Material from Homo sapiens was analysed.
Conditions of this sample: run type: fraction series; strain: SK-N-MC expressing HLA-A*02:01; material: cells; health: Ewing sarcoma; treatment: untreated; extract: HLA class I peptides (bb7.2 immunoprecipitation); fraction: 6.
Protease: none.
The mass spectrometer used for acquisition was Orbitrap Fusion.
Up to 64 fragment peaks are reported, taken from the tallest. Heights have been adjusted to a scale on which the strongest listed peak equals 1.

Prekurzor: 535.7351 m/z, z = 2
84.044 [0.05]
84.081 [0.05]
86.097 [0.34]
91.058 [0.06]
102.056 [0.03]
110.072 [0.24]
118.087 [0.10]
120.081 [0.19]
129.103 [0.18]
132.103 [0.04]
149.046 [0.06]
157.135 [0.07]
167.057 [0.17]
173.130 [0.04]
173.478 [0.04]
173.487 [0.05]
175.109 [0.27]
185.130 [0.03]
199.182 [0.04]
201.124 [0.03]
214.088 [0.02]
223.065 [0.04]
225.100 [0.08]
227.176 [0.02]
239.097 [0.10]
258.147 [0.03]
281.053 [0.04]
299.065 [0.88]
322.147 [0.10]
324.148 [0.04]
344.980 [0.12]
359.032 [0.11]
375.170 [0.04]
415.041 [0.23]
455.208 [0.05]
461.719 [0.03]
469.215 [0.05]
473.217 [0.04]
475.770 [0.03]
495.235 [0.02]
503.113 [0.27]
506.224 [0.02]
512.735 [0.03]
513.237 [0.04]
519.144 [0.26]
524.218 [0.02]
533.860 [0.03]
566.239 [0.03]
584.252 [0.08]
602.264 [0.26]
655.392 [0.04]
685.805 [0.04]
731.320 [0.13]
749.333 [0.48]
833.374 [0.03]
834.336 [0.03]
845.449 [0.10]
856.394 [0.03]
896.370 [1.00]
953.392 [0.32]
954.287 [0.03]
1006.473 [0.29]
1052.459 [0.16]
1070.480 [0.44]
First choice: HSFTEFM(+15.99)GV
ID confidence: confident, 99%
Mass error: +1.6 ppm
From protein: Kinesin-like protein KIF13A (KIF13A, Q9H1H9)
Residues: 1733-1741
Assigned peaks:
118.087,y1 +V
175.109,y2 +G
322.147,y3 +M(+15.99)
469.215,y4 +F
225.100,b2 +HS
473.217,b4 +FT
602.264,b5 +E
749.333,b6 +F
375.170,b6++
896.370,b7 +M(+15.99)
953.392,b8 +G
258.147,y3-CH4SO
455.208,b4-H2O
584.252,b5-H2O
731.320,b6-H2O
84.044,immonium E-H2O
102.056,immonium E
110.072,immonium H
120.081,immonium F